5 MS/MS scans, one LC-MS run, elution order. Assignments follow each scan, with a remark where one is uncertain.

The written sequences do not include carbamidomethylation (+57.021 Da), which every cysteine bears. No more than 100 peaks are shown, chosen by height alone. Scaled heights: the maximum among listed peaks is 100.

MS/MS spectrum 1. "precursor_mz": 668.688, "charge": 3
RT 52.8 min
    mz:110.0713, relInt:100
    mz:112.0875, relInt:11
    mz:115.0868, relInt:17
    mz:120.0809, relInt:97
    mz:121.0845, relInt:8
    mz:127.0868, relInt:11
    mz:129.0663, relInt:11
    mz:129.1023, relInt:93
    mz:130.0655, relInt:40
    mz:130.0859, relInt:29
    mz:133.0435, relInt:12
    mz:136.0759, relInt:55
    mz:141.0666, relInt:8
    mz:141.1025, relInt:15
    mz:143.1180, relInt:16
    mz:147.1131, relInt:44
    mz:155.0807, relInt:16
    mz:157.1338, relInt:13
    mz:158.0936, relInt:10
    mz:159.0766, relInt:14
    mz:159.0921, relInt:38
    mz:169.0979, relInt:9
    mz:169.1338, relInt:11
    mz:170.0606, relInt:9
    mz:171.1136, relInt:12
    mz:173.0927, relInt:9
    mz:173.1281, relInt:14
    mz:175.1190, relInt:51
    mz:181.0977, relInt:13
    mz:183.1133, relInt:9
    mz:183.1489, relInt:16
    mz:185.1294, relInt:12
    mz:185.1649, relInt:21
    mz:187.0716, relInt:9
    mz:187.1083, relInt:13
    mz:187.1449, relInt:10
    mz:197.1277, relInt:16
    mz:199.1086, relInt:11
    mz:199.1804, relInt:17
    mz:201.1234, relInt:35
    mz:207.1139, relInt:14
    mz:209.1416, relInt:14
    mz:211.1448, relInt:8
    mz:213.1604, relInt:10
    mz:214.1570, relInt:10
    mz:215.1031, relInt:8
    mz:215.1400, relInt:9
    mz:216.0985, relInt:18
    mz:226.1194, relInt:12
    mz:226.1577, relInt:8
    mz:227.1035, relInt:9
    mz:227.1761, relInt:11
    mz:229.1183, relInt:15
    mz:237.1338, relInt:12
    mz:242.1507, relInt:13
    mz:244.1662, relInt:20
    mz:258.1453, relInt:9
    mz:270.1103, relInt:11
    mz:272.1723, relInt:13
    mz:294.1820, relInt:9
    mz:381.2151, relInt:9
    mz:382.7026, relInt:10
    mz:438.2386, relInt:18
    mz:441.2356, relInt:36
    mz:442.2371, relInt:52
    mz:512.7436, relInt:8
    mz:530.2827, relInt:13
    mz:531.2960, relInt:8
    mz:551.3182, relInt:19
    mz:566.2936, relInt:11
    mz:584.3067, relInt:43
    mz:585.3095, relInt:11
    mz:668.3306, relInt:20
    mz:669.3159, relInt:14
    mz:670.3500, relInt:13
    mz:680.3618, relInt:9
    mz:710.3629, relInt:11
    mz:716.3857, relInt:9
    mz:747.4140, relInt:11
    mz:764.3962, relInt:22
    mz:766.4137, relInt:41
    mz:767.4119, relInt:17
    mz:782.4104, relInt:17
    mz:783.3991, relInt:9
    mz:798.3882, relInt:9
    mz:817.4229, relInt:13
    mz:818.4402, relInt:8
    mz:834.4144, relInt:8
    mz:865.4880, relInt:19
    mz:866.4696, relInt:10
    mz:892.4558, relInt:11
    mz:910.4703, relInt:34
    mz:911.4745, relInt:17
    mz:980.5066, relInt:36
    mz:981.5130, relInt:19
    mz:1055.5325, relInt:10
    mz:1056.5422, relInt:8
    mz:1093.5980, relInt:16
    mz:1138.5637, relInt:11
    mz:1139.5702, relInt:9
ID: KPGDVSPTQIDVSQLGSFK selected as M+1
Confidence in the match: 99%
Bonds covered: 12 of 18
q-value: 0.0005
From protein: Microtubule associated protein 1B (MAP1B, A0A5F9DI35)
Precursor neutral mass: 2003.042 Da (M+1 peak)
Peak annotations:
m/z 147.1131: y1 +K
m/z 294.1820: y2 +F
m/z 381.2151: y3 +S
m/z 438.2386: y4 +G
m/z 551.3182: y5 +L
m/z 766.4137: y7 +SQ
m/z 865.4880: y8 +V
m/z 980.5066: y9 +D
m/z 1093.5980: y10 +I
m/z 226.1577: b2 +KP
m/z 584.3067: b6
m/z 782.4104: b8 +PT
m/z 910.4703: b9 +Q
m/z 1138.5637: b11 +ID
m/z 783.3991: b15^2+
m/z 129.1023: y1-H2O
m/z 130.0859: y1-NH3
m/z 566.2936: b6-H2O
m/z 764.3962: b8-H2O
m/z 382.7026: b8-H2O^2+
m/z 892.4558: b9-H2O
m/z 258.1453: int LGS
m/z 270.1103: int PGD
m/z 120.0809: immonium F
m/z 121.0845: immonium F isotope
m/z 585.3095: b6 isotope
m/z 767.4119: y7 isotope
m/z 911.4745: b9 isotope
m/z 981.5130: y9 isotope
m/z 1139.5702: b11 isotope

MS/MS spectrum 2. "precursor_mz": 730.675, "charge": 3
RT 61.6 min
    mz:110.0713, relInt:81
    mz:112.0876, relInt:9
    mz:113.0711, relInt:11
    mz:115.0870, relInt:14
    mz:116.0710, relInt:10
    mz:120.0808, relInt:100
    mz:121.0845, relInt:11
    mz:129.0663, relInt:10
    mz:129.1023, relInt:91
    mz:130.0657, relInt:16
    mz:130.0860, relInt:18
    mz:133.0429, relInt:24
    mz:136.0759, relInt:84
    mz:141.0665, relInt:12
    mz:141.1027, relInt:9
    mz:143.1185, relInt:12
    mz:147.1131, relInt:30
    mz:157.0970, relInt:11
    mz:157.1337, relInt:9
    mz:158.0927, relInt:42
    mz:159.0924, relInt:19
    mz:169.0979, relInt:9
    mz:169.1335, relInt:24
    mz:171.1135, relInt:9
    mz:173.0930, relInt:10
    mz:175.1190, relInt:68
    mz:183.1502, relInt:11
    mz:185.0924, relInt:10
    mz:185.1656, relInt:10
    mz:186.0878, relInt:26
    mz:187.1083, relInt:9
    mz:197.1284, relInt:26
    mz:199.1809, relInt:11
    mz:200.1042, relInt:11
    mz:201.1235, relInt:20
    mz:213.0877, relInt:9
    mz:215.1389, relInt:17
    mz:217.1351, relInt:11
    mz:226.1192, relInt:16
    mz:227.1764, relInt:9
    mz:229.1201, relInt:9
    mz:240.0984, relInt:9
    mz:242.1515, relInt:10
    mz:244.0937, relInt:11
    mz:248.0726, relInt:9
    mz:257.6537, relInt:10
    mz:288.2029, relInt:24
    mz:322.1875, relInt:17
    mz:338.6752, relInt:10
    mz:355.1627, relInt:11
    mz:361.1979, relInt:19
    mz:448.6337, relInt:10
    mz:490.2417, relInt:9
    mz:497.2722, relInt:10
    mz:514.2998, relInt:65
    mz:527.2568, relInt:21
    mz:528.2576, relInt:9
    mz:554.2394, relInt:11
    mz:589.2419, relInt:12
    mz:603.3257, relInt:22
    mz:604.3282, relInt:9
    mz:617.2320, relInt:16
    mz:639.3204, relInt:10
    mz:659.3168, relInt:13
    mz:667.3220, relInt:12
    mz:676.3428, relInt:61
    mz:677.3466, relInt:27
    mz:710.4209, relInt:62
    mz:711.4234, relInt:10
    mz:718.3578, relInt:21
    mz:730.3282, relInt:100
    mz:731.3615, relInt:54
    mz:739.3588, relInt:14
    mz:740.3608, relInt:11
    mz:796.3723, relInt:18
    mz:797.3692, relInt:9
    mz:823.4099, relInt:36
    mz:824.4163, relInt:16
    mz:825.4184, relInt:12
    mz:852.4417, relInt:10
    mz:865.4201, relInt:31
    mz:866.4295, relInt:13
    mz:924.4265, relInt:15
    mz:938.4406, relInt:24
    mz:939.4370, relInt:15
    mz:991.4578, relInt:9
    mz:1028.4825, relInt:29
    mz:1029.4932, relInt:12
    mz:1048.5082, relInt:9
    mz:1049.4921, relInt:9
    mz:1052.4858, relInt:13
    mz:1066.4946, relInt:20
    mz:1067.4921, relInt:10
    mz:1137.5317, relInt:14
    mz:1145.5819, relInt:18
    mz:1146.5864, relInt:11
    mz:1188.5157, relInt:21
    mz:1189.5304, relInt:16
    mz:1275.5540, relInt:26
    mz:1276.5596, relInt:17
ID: GVMEHLEQQAQDFPQEFR selected as M+1
Confidence in the match: 99%
Bonds covered: 13 of 17
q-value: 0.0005
From protein: Spectrin beta chain (SPTB, G1SD01)
Precursor neutral mass: 2189.003 Da (M+1 peak)
Peak annotations:
m/z 175.1190: y1 +R
m/z 322.1875: y2 +F
m/z 226.1192: y3^2+ +E
m/z 676.3428: y5 +PQ
m/z 338.6752: y5^2+
m/z 823.4099: y6 +F
m/z 938.4406: y7 +D
m/z 1066.4946: y8 +Q
m/z 1137.5317: y9 +A
m/z 157.0970: b2 +GV
m/z 554.2394: b5 +MEH
m/z 667.3220: b6 +L
m/z 796.3723: b7 +E
m/z 924.4265: b8 +Q
m/z 1052.4858: b9 +Q
m/z 158.0927: y1-NH3
m/z 659.3168: y5-NH3
m/z 129.1023: a2
m/z 355.1627: int PQE
m/z 110.0713: immonium H
m/z 112.0876: immonium R-NH3
m/z 120.0808: immonium F
m/z 121.0845: immonium F isotope
m/z 677.3466: y5 isotope
m/z 797.3692: b7 isotope
m/z 824.4163: y6 isotope
m/z 825.4184: y6 2nd isotope
m/z 939.4370: y7 isotope
m/z 1067.4921: y8 isotope

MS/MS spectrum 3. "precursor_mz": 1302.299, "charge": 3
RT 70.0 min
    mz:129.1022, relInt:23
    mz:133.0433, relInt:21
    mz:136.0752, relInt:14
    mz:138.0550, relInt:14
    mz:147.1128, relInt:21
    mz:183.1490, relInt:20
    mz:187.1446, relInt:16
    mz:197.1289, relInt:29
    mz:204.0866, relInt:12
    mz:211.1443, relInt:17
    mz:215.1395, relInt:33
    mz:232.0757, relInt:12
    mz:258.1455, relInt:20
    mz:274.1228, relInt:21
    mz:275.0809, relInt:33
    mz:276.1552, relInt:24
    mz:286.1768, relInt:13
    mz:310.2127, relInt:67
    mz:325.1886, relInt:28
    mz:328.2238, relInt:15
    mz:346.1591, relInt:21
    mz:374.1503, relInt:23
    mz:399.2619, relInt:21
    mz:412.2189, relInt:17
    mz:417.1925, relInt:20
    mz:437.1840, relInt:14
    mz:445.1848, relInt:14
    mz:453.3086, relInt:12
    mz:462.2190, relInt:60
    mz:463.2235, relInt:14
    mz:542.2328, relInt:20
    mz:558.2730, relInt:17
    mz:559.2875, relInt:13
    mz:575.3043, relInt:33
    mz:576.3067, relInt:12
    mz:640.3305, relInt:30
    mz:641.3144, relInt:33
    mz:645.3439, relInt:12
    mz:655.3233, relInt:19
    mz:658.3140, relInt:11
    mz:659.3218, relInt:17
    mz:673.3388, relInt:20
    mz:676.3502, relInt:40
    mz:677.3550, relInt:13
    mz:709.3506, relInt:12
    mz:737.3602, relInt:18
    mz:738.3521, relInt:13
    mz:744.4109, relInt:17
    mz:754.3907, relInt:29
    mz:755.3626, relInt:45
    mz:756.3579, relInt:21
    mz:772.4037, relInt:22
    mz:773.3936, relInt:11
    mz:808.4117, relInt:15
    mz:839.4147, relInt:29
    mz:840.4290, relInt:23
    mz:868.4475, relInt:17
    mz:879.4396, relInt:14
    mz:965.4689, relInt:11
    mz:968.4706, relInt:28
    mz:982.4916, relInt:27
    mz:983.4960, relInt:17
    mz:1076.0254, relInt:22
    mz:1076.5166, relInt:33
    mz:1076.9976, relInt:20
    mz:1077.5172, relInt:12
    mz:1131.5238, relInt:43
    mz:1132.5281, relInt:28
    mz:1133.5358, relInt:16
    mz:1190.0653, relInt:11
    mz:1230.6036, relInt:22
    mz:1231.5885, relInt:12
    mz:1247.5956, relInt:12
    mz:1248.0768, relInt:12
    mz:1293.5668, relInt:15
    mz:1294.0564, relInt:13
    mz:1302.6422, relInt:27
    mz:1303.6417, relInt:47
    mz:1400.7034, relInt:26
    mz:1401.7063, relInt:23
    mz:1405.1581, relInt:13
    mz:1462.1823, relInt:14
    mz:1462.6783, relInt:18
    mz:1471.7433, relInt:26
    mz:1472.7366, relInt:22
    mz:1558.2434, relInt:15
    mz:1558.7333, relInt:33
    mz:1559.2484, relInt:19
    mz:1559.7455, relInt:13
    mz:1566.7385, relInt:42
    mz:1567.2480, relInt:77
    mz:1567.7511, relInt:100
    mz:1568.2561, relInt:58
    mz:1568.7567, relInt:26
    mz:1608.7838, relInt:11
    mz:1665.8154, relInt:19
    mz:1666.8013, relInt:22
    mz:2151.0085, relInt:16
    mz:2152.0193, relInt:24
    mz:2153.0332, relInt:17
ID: LTLACGGVPLNSLDDLN[Deamidated]PDCLGHAGLVYEYTLGEEK
Confidence in the match: 65%
Not ruled out: LTLACGGVPLNSLDDLNPDCLGHAGLVYEYTLGEEK selected as M+1, probability 15%; LTLACGGVPLN[Deamidated]SLDDLNPDCLGHAGLVYEYTLGEEK, probability 5%
Precursor neutral mass: 3903.875 Da
Peak annotations under the best match:
m/z 147.1128: y1 +K
m/z 276.1552: y2 +E
m/z 462.2190: y4 +GE
m/z 575.3043: y5 +L
m/z 676.3502: y6 +T
m/z 839.4147: y7 +Y
m/z 968.4706: y8 +E
m/z 1131.5238: y9 +Y
m/z 1230.6036: y10 +V
m/z 1400.7034: y12 +GL
m/z 1471.7433: y13 +A
m/z 1608.7838: y14 +H
m/z 1665.8154: y15 +G
m/z 2151.0085: y19
m/z 1076.0254: y19^2+
m/z 1190.0653: y21^2+ +LN[Deamidated]
m/z 1247.5956: y22^2+ +D
m/z 1462.1823: y26^2+
m/z 215.1395: b2 +LT
m/z 328.2238: b3 +L
m/z 399.2619: b4 +A
m/z 559.2875: b5 +C
m/z 673.3388: b7 +GG
m/z 772.4037: b8 +V
m/z 129.1022: y1-H2O
m/z 258.1455: y2-H2O
m/z 558.2730: y5-NH3
m/z 659.3218: y6-NH3
m/z 1558.7333: y28-NH3^2+
m/z 197.1289: b2-H2O
m/z 310.2127: b3-H2O
m/z 655.3233: b7-H2O
m/z 754.3907: b8-H2O
m/z 187.1446: a2
m/z 645.3439: a7
m/z 744.4109: a8
m/z 183.1490: int PL-CO
m/z 211.1443: int PL
m/z 232.0757: int AC
m/z 274.1228: int CL
m/z 275.0809: int CGG
m/z 286.1768: int TLA
m/z 325.1886: int PLN
m/z 374.1503: int CGGV
m/z 412.2189: int PLNS
m/z 640.3305: int PLNSLD
m/z 133.0433: immonium C(cam)
m/z 136.0752: immonium Y
m/z 463.2235: y4 isotope
m/z 576.3067: y5 isotope
m/z 677.3550: y6 isotope
m/z 1132.5281: y9 isotope
m/z 1133.5358: y9 2nd isotope
m/z 1401.7063: y12 isotope
m/z 1462.6783: y26^2+ isotope
m/z 1472.7366: y13 isotope
m/z 1559.2484: y28-NH3^2+ isotope
m/z 1559.7455: y28-NH3^2+ 2nd isotope
m/z 2152.0193: y19 isotope
m/z 2153.0332: y19 2nd isotope

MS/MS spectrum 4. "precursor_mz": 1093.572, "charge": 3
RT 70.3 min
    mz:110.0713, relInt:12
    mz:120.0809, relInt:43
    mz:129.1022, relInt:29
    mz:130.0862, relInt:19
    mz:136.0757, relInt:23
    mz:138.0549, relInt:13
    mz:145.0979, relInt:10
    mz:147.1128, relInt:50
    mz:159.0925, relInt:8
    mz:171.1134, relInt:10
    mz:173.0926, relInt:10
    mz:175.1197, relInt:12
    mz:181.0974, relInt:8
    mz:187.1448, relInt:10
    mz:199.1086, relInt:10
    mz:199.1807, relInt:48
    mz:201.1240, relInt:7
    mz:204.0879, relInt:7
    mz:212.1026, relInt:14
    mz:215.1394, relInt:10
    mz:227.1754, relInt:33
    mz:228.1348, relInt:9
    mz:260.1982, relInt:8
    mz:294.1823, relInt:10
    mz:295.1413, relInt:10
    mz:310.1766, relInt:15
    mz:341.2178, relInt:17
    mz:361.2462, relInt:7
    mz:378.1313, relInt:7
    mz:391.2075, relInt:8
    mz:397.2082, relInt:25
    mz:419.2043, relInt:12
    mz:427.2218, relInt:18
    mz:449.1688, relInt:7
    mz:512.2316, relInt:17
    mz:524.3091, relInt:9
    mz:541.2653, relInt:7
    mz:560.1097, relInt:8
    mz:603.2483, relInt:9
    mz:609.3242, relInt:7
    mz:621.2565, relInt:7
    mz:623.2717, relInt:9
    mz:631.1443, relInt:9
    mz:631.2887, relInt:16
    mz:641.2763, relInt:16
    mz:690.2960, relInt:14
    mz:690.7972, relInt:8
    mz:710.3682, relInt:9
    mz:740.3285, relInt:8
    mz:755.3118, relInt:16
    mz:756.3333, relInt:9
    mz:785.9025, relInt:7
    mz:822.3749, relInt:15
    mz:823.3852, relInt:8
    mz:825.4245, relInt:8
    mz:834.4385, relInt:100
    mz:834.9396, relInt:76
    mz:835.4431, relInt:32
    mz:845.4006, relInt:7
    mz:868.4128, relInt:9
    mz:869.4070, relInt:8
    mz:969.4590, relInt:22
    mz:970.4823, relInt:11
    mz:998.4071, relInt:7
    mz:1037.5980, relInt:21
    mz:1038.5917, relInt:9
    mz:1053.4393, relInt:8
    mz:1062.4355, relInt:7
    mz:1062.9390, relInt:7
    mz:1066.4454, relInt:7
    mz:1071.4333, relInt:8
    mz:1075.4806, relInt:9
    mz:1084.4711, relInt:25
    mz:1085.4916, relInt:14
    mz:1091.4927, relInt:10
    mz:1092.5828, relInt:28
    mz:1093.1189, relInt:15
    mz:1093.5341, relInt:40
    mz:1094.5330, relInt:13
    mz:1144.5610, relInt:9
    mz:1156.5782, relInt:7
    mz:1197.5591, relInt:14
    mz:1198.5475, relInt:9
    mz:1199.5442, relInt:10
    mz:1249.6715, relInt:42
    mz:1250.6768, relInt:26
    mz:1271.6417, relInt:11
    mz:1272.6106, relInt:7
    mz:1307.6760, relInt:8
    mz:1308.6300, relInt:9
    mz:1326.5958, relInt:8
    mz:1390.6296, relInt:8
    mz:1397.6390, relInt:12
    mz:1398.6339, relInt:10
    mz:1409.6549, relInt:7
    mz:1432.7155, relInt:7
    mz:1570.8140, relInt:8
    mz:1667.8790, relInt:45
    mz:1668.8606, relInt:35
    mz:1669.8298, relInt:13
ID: IINPTLDSLTLEWDPPSHPN[Deamidated]GILTEYTLK
Confidence in the match: 90%
Bonds covered: 11 of 28
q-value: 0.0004
From protein: Neuronal cell adhesion molecule (NRCAM, A0A5F9DCZ1)
Precursor neutral mass: 3277.694 Da
Peak annotations:
m/z 147.1128: y1 +K
m/z 260.1982: y2 +L
m/z 361.2462: y3 +T
m/z 524.3091: y4 +Y
m/z 1037.5980: y9
m/z 1249.6715: y11 +PN[Deamidated]
m/z 1570.8140: y14 +PSH
m/z 785.9025: y14^2+
m/z 1667.8790: y15 +P
m/z 834.4385: y15^2+
m/z 1156.5782: y20^2+
m/z 227.1754: b2 +II
m/z 341.2178: b3 +N
m/z 129.1022: y1-H2O
m/z 130.0862: y1-NH3
m/z 825.4245: y15-H2O^2+
m/z 199.1807: a2
m/z 419.2043: int PPSH
m/z 427.2218: int PTLD
m/z 631.2887: int PPSHPN[Deamidated]
m/z 110.0713: immonium H
m/z 136.0757: immonium Y
m/z 159.0925: immonium W
m/z 834.9396: y15^2+ isotope
m/z 835.4431: y15^2+ 2nd isotope
m/z 1250.6768: y11 isotope

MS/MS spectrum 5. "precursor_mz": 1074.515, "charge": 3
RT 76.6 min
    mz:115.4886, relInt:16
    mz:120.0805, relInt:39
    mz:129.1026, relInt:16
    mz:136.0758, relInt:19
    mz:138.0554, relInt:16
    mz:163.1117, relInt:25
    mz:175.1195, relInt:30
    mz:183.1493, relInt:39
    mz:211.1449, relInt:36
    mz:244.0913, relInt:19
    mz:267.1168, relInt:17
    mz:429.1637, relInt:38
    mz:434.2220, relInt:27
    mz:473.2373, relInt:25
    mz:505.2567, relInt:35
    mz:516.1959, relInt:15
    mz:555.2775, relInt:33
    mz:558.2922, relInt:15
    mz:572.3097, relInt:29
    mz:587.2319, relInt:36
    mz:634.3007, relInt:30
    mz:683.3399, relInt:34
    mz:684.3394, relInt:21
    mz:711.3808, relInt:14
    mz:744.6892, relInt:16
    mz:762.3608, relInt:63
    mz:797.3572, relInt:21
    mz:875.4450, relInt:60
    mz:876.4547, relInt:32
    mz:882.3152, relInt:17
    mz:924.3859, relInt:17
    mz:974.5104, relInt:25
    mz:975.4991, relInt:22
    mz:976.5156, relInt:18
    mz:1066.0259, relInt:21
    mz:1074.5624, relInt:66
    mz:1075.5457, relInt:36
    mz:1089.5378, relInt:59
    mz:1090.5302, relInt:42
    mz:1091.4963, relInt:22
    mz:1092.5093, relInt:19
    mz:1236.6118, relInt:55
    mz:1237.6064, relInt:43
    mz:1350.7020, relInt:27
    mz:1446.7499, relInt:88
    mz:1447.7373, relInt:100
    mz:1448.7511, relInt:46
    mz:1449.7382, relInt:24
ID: MYPTDDSAPLPAGTLDQPLFDVIQEAMQR selected as M+2
Confidence in the match: 85%
Not ruled out: MYPTDDSAPLPAGTLDQ[Deamidated]PLFDVIQEAMQR selected as M+1, probability 5%
A deamidated peptide is hard to tell from a heavier isotope of the unmodified one.
Bonds covered: 10 of 28
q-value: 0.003
From protein: Glycogen debranching enzyme (AGL, P35574)
Precursor neutral mass: 3220.523 Da (M+2 peak)
Peak annotations under the best match:
m/z 175.1195: y1 +R
m/z 434.2220: y3 +MQ
m/z 505.2567: y4 +A
m/z 634.3007: y5 +E
m/z 762.3608: y6 +Q
m/z 875.4450: y7 +I
m/z 974.5104: y8 +V
m/z 1089.5378: y9 +D
m/z 1236.6118: y10 +F
m/z 1446.7499: y12 +PL
m/z 267.1168: a2
m/z 183.1493: int PL-CO
m/z 211.1449: int PL
m/z 429.1637: int PTDD
m/z 516.1959: int PTDDS
m/z 555.2775: int PAGTLD
m/z 572.3097: int PLFDV
m/z 587.2319: int PTDDSA
m/z 120.0805: immonium F
m/z 136.0758: immonium Y
m/z 876.4547: y7 isotope
m/z 1237.6064: y10 isotope

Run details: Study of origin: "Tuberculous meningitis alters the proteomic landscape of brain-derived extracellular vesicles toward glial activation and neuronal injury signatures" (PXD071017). This sample is of Oryctolagus cuniculus origin. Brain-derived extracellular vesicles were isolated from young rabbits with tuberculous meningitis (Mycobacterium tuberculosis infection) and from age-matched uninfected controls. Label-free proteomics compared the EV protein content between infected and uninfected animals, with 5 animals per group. Conditions of this sample: material: brain-derived extracellular vesicles. The sample was digested using trypsin. For these measurements the instrument was Orbitrap Exploris 240.